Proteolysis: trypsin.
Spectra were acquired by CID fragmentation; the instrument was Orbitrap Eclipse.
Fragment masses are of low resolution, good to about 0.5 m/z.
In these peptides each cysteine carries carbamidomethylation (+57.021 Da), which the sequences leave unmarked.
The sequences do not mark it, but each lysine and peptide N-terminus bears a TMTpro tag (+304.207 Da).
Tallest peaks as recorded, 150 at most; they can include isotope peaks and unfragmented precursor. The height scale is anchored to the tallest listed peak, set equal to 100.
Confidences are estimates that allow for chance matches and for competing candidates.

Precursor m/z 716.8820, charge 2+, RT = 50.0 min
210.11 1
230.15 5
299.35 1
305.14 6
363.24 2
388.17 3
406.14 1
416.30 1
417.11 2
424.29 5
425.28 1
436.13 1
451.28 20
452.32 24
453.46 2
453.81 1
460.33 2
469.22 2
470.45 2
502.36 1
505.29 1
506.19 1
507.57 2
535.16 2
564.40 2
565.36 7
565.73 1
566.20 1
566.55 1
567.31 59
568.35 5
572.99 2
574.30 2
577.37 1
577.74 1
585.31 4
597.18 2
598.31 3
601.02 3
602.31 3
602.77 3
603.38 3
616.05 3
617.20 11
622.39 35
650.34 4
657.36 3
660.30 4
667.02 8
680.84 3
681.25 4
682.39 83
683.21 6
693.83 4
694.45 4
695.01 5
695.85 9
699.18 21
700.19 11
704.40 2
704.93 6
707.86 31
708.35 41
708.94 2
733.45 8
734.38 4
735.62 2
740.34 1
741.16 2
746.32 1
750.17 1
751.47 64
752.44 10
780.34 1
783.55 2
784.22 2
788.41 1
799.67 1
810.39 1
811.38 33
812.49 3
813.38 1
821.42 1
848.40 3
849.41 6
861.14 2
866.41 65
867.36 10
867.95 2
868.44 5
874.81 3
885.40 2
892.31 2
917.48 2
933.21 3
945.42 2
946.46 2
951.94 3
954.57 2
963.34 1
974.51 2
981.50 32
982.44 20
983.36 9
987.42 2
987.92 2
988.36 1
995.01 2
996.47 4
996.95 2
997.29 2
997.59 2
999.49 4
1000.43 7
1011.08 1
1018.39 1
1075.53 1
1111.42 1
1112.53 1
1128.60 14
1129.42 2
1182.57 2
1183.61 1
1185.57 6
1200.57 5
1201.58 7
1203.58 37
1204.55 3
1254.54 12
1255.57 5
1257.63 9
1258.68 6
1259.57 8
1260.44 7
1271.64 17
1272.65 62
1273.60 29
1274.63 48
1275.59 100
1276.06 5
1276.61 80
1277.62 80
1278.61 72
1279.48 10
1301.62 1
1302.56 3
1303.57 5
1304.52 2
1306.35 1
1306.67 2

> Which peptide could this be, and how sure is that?
FDDEGNK - 0.99

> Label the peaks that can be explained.
| m/z | ion |
|---|---|
| 682.39 | b3 |
| 866.41 | y5 |
| 751.47 | y4 |
| 567.31 | b2 |
| 708.35 | p-H2O++ |
| 622.39 | y3 |
| 811.38 | b4 |
| 981.50 | y6 |
| 452.32 | b1 |
| 451.28 | y1 |
| 752.44 | y4 isotope |
| 867.36 | y5 isotope |
| 733.45 | y4-H2O |
| 565.36 | y2 |
| 683.21 | b3 isotope |
| 849.41 | y5-NH3 |
| 424.29 | a1 |
| 568.35 | b2 isotope |
| 868.44 | b5 |
| 848.40 | y5-H2O |
| 812.49 | b4 isotope |
| 453.46 | b1 isotope |

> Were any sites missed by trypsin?
None were missed.

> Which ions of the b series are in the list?
b1, b2, b3, b4 and b5.

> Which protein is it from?
Large ribosomal subunit protein uL24 (rplX, A0A291QEB9), residues 90 to 96.